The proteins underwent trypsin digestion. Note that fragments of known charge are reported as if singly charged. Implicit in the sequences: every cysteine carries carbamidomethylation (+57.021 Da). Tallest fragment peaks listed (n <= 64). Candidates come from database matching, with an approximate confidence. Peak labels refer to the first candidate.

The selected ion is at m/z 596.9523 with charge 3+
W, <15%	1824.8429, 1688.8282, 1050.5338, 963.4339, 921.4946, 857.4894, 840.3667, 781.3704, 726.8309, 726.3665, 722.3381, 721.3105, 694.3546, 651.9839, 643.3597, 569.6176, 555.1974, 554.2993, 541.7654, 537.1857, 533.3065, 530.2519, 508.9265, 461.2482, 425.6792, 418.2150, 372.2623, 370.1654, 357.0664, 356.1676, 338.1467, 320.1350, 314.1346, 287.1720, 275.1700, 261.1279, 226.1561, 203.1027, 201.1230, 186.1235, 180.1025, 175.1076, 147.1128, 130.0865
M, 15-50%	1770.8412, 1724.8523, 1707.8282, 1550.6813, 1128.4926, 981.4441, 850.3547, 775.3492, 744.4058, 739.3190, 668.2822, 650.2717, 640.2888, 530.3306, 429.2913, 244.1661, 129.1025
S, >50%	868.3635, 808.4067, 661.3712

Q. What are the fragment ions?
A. 129.1025 = y1-18; 130.0865 = y1-17; 147.1128 = y1; 186.1235 = internal-GK; 226.1561 = y2-18; 244.1661 = y2; 261.1279 = internal-LM(+15.99); 287.1720 = internal-TGK; 320.1350 = b3-18; 338.1467 = b3; 370.1654 = b7^2+; 372.2623 = y3; 418.2150 = internal-MTGK; 425.6792 = b8-18^2+; 461.2482 = y8^2+; 530.3306 = y5; 537.1857 = b5-18; 555.1974 = b5; 640.2888 = a6; 643.3597 = y6-18; 650.2717 = b6-18; 661.3712 = y6; 668.2822 = b6; 694.3546 = y13-64^2+; 721.3105 = b7-18; 726.3665 = y13^2+; 739.3190 = b7; 744.4058 = y7-64; 808.4067 = y7; 840.3667 = a8; 850.3547 = b8-18; 857.4894 = y8-64; 868.3635 = b8; 921.4946 = y8; 963.4339 = b9-18; 981.4441 = b9; 1050.5338 = y9; 1128.4926 = b10

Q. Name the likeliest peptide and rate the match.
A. EAHGCLAELM(+15.99)MTGKPK, 99%

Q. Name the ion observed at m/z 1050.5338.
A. mz=1050.5338; ion=y9; description=the last 9 residues (ELMMTGKPK), charge 1+

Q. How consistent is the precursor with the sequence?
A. -1.0 ppm, based on a calculated m/z of 596.9529.

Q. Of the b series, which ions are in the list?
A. b3, b5, b6, b7, b8, b9 and b10.